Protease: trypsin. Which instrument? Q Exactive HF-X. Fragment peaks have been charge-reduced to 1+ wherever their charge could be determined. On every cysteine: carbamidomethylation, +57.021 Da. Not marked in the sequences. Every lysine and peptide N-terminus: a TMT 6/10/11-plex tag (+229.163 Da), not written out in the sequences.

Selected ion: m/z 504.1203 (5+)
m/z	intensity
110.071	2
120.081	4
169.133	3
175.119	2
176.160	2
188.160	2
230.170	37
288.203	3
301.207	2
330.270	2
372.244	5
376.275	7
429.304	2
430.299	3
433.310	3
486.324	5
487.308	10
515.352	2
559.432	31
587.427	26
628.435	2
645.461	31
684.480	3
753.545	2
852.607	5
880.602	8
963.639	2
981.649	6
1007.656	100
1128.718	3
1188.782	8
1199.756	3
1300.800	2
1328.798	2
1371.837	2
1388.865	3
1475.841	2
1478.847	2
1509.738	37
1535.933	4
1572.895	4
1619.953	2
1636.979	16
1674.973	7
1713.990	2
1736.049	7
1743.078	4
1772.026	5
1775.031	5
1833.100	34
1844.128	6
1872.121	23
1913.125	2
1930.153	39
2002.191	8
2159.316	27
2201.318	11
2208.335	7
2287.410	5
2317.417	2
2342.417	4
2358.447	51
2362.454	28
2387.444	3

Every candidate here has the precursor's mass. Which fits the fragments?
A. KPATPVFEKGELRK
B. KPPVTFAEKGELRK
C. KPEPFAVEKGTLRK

Choose B, KPPVTFAEKGELRK. Matches among the b and y ions: 11 for A, 18 for B and 8 for C.

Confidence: firm
Fragment ions: 376.28 = y(1), 645.46 = y(3), 1188.78 = y(6), 1388.87 = y(8), 1535.93 = y(9), 1636.98 = y(10), 1736.05 = y(11), 1833.10 = y(12), 1930.15 = y(13), 587.43 = b(1), 684.48 = b(2), 880.60 = b(4), 981.65 = b(5), 1128.72 = b(6), 1199.76 = b(7), 1328.80 = b(8), 1743.08 = b(10), 1872.12 = b(11), 515.35 = y(2)-17, 628.44 = y(3)-17, 1300.80 = y(7)-17, 1371.84 = y(8)-17, 1619.95 = y(10)-17, 1913.13 = y(13)-17, 963.64 = b(5)-18, 559.43 = a(1), 753.55 = a(3), 852.61 = a(4), 1844.13 = a(11), 487.31 = int EK, 120.08 = imm. F, 230.17 = whole tag